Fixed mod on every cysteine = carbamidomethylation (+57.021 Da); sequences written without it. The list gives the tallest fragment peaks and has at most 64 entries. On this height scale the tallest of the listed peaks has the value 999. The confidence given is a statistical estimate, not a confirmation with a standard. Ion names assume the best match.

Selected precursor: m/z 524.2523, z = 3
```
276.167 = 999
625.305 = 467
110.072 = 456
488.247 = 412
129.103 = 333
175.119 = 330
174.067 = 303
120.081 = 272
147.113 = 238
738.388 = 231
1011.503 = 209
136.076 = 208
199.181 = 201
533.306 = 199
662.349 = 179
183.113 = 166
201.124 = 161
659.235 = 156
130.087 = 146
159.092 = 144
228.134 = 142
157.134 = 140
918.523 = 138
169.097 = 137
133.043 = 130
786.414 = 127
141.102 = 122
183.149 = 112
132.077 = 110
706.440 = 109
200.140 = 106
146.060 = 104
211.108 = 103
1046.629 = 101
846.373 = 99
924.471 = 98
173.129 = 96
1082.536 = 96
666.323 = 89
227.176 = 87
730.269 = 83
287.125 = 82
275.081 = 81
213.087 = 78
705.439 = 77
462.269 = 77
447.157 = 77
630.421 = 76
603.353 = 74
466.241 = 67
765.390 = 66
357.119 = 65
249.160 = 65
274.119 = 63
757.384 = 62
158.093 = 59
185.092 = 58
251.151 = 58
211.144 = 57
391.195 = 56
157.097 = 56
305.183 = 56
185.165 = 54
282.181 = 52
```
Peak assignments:
mz,ion
175.119,y1 +R
276.167,y2 +T
391.195,y3 +D
488.247,y4 +P
625.305,y5 +H
738.388,y6 +I
924.471,y7 +W
1011.503,y8 +S
1082.536,y9 +A
228.134,b2 +IN
158.093,y1-NH3
211.108,b2-NH3
200.140,a2
185.092,int(PD-CO)
213.087,int(PD)
251.151,int(IH)
274.119,int(SW)
275.081,int(NC)
110.072,immonium H
133.043,immonium C(cam)
159.092,immonium W
Likeliest peptide: INCTASWIHPDTR, 99%
Calculated mass: 1569.7358 Da | Precursor mass error: -0.5 ppm | Bonds covered: 10 of 12 | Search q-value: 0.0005 | Precursor neutral mass: 1569.735 Da | Residues the ladder does not order: I1-N2, C3-T4

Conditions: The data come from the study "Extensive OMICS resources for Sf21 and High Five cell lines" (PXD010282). Species in the dataset: Spodoptera frugiperda and Trichoplusia ni. Conditions of this sample: strain: Sf21; material: cells; extract: tryptic peptides, high pH reversed-phase prefractionated; method: MaxQuant Andromeda peak list, HCD FTMS. Peptides were generated by digestion with trypsin. Fragment peaks have been charge-reduced to 1+ wherever their charge could be determined.